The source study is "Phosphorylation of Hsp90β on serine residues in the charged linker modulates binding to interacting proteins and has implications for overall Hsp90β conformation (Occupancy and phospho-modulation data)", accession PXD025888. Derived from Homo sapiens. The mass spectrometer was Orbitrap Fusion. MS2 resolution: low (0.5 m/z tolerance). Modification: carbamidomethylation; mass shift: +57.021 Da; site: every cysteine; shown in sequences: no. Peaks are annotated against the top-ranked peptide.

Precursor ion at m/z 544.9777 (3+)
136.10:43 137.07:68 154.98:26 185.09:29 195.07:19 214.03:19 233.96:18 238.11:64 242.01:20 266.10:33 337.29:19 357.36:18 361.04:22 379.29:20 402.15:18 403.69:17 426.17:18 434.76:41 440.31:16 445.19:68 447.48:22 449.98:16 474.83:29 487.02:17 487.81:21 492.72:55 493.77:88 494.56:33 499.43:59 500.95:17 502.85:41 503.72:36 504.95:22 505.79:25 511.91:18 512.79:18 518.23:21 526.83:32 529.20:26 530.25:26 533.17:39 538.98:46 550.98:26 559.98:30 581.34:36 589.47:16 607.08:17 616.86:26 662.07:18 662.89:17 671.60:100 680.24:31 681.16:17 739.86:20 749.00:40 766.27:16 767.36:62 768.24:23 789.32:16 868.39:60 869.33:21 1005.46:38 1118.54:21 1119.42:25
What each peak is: y1 185.09; y3 445.19; y4 581.34; y6 767.36; y7 868.39; y7^2 434.76; y8 1005.46; y9 1118.54; y9^2 559.98; y11^2 680.24; y12^2 749.00; b3 402.15; b9^2 526.83; y12-H2O^2 739.86; b9-NH3^2 or b9-H2O^2 518.23; precursor-H2O^3 538.98; immonium Y 136.10; y6+i 768.24; y7+i 869.33
Sequences that fit:
1) K[Label:13C(6)15N(2)]HQIIHTGEK[Label:13C(6)15N(2)]PYR[Label:13C(6)15N(4)]: 99%
Calculated mass: 1631.9106 Da
Matched intensity: 34%
Bonds covered: 10 of 12
Source protein: Zinc finger protein 16 (ZNF16, P17020)
Protein's organism: Homo sapiens
Precursor neutral mass: 1631.911 Da
Order not fixed by the main ion series: G8-E9, P11-Y12